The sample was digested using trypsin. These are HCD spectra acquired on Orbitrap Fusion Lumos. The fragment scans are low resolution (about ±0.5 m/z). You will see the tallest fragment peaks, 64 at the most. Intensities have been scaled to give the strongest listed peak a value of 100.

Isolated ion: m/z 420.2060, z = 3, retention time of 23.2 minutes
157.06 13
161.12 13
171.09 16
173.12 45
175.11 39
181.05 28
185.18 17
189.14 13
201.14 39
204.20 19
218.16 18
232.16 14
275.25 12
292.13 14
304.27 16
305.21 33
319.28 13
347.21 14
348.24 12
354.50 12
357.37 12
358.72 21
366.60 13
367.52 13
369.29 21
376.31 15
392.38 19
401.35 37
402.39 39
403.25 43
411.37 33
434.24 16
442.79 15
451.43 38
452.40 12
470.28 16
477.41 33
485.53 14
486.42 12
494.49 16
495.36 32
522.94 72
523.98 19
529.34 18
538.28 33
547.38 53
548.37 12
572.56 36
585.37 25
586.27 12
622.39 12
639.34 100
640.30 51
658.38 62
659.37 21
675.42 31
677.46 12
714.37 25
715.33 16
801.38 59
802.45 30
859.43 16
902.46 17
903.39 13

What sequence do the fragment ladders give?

The precursor ion at m/z 420.2060 carries charge 3+, so its neutral mass is 1257.596 Da.

y ions, from the C-terminus, starting at water plus a proton (19.018):
y1 175.11: +156.09 = R
y2 232.16: +57.05 = G
y3 369.29: +137.13 = H
y4 470.28: +100.99 = T
y5 585.37: +115.09 = D
y6 714.37: +129.00 = E
y7 801.38: +87.01 = S
y8 902.46: +101.08 = T
What is left from the last y ion to MH+: 356.14 = a gap (residues unknown)

What the steps support is [356.14]TSEDTHGR; they leave the rest open.

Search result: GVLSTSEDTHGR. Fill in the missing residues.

The gap of 356.14 is GVLS, calculated 356.206.
Its calculated mass is 1257.595 Da, and the precursor gives 1257.596.

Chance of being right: 99%
Annotated peaks: y(7) 801.38, y(1) 175.11, y(7)++ or y(11)+++ 401.35, y(9)++ 495.36, y(7) 13C 802.45, y(6) 714.37, y(5) 585.37, y(3) 369.29, y(8) 902.46, y(3)++ 185.18, y(4) 470.28, y(2) 232.16, b(2) or y(1)-H2O 157.06, b(4) 357.37, y(5) 13C 586.27